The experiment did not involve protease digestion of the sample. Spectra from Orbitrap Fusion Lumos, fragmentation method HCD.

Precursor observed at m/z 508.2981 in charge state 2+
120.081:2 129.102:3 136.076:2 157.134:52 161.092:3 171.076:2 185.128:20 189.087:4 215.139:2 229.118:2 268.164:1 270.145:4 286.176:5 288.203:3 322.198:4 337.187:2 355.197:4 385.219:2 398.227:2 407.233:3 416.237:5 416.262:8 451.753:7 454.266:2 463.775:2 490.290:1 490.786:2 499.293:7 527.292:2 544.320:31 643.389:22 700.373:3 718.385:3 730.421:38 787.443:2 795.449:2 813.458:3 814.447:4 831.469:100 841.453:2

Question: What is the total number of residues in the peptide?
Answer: 9 residues in total.

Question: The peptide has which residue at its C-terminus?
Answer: The residue is leucine or isoleucine (L/I).

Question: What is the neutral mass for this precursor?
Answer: Neutral mass: 1014.582 Da; formula: (m/z − 1.00728) × 2.

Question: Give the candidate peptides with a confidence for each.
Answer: AITSVQQRL (very high)

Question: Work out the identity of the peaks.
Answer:
| m/z | ion |
|---|---|
| 157.13 | a2 |
| 161.09 | int. TS-CO |
| 171.08 | int. TS-H2O |
| 185.13 | b2 |
| 189.09 | int. TS |
| 215.14 | int. IT |
| 268.16 | b3-H2O |
| 286.18 | b3 |
| 288.20 | y2 |
| 322.20 | y5 2+ |
| 355.20 | b4-H2O |
| 407.23 | y7-H2O 2+ |
| 416.24 | y7 2+ |
| 416.26 | y3 |
| 454.27 | b5-H2O |
| 463.78 | y8-H2O 2+ |
| 499.29 | prec-H2O 2+ |
| 527.29 | y4-NH3 |
| 544.32 | y4 |
| 643.39 | y5 |
| 730.42 | y6 |
| 813.46 | y7-H2O |
| 814.45 | y7-NH3 |
| 831.47 | y7 |

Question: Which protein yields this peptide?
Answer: Eukaryotic peptide chain release factor subunit 1 (ETF1, P62495), residues 74 to 82.

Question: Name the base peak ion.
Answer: What appears at m/z 831.469 is y7, namely the last 7 residues (TSVQQRL), charge 1+.